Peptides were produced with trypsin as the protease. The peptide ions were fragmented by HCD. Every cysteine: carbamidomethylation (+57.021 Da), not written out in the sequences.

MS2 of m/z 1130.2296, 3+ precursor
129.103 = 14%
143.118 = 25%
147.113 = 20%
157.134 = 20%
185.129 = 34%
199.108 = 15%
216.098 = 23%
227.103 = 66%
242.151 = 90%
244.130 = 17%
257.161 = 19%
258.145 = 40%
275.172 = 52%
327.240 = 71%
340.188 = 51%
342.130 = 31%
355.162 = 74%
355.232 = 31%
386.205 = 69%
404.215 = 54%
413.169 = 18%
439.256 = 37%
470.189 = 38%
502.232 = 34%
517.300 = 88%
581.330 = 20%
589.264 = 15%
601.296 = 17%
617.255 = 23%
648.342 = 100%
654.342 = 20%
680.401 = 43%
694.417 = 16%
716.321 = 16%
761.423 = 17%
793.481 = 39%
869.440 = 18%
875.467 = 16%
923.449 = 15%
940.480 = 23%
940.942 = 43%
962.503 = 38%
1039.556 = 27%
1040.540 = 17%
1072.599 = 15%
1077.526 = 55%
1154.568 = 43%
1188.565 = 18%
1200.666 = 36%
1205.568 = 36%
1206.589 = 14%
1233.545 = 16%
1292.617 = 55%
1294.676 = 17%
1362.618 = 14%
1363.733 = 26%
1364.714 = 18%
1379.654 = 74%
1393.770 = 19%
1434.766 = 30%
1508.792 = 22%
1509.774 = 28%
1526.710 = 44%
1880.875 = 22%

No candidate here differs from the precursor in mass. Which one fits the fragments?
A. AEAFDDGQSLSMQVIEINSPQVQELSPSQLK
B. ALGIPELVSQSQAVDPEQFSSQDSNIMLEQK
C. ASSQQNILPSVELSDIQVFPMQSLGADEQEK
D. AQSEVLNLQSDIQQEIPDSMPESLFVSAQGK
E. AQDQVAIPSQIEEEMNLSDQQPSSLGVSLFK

Option: B; peptide: ALGIPELVSQSQAVDPEQFSSQDSNIMLEQK. How many b and y ions does each candidate match? 1 for A, 22 for B, 3 for C, 1 for D and 1 for E.

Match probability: 0.99
Labelled peaks: 147.11 is y(1)+, 275.17 is y(2)+, 404.22 is y(3)+, 517.30 is y(4)+, 648.34 is y(5)+, 761.42 is y(6)+, 875.47 is y(7)+, 962.50 is y(8)+, 1077.53 is y(9)+, 1292.62 is y(11)+, 1379.65 is y(12)+, 1526.71 is y(13)+, 1880.88 is y(16)+, 940.94 is y(16)++, 185.13 is b(2)+, 242.15 is b(3)+, 355.23 is b(4)+, 581.33 is b(6)+, 694.42 is b(7)+, 793.48 is b(8)+, 1393.77 is b(14)+, 1508.79 is b(15)+, 129.10 is y(1)-H2O+, 257.16 is y(2)-H2O+, 258.15 is y(2)-NH3+, 386.21 is y(3)-H2O+, 1188.57 is y(10)-NH3+, 1362.62 is y(12)-NH3+, 157.13 is a(2)+, 327.24 is a(4)+, 199.11 is int PE-CO, 216.10 is int SQ, 227.10 is int PE, 340.19 is int IPE, 342.13 is int DPE, 355.16 is int PEQ, 439.26 is int PELV, 470.19 is int DPEQ, 502.23 is int PEQF, 589.26 is int PEQFS, 654.34 is int PELVSQ